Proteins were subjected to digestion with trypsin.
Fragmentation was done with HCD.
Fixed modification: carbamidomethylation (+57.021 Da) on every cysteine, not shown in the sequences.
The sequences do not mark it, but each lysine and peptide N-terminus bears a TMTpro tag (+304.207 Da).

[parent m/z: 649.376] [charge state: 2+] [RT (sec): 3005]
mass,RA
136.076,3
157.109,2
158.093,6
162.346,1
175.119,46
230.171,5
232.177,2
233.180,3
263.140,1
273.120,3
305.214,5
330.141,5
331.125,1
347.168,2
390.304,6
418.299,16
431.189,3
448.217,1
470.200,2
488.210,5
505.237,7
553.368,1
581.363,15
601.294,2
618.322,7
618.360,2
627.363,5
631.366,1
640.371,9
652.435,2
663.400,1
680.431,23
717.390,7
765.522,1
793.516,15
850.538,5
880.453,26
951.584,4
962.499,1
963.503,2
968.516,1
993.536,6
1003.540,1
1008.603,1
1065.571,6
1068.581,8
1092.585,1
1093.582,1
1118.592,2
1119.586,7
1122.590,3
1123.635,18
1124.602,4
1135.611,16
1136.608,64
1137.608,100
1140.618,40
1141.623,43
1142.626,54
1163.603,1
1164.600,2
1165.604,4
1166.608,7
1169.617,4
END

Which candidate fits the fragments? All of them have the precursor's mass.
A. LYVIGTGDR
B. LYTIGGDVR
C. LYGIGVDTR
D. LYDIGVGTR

A = LYVIGTGDR. Matches (b and y ions) = 15 for A, 6 for B, 6 for C and 6 for D.

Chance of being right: 0.99
Assignments: 175.119 is y(1) | 880.453 is y(8) | 680.431 is b(3) | 1123.635 is b(8) | 418.299 is b(1) | 581.363 is b(2) | 793.516 is b(4) | 640.371 is prec-H2O(2+) | 717.390 is y(7) | 505.237 is y(5) | 618.322 is y(6) | 390.304 is a(1) | 158.093 is y(1)-NH3 | 850.538 is b(5) | 305.214 is whole tag | 330.141 is y(3)-NH3 | 488.210 is y(5)-NH3 | 951.584 is b(6) | 273.120 is y(2)-NH3 | 136.076 is immonium Y | 431.189 is y(4)-NH3 | 652.435 is a(3) | 601.294 is y(6)-NH3 | 347.168 is y(3) | 157.109 is y(1)-H2O | 331.125 is int(GTGD) | 448.217 is y(4) | 553.368 is a(2) | 765.522 is a(4) | 1008.603 is b(7)